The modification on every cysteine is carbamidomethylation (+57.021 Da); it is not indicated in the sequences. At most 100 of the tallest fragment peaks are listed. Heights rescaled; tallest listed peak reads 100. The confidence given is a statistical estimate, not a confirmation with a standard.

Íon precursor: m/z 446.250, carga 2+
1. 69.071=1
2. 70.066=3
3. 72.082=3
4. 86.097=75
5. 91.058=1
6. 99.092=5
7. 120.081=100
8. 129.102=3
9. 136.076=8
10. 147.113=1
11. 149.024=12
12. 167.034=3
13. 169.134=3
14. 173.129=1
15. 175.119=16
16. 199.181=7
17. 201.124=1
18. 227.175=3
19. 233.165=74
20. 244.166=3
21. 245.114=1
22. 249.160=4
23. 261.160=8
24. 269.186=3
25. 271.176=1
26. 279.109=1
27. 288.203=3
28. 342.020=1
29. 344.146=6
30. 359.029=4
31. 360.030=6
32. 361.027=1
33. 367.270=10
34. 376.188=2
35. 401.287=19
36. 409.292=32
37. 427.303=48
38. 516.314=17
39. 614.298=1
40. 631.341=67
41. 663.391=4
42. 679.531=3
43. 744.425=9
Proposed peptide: FIDDLIR
ID confidence: very high, 99%
Chemical formula: C41H66N10O12
Theoretical neutral mass: 890.4862 Da
Intensity explained: 71%
Cleavages seen: 6 of 6
Organism: Synechocystis sp.
Precursor neutral mass: 890.485 Da
Stretches of unproven order: none
Peaks accounted for: 86.097 -> L/I immonium, 120.081 -> F immonium, 175.119 -> y1, 199.181 -> internal-LI-CO, 227.175 -> internal-LI, 233.165 -> a2, 261.160 -> b2, 271.176 -> y2-NH3, 288.203 -> y2, 344.146 -> internal-IDD, 376.188 -> b3, 401.287 -> y3, 516.314 -> y4, 631.341 -> y5, 744.425 -> y6

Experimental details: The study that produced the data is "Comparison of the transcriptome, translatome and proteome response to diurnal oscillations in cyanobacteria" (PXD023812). The biological material was derived from Synechocystis sp. PCC 6803 substr. GT-I. Conditions of this sample: strain: PCC 6803 substrain GT-I; material: cells; medium: BG-11; setting: turbidostat photobioreactor, artificial day-night light regime, 7% CO2. Digestion protease: trypsin. For these measurements the instrument was Q Exactive HF and fragmentation was done by HCD.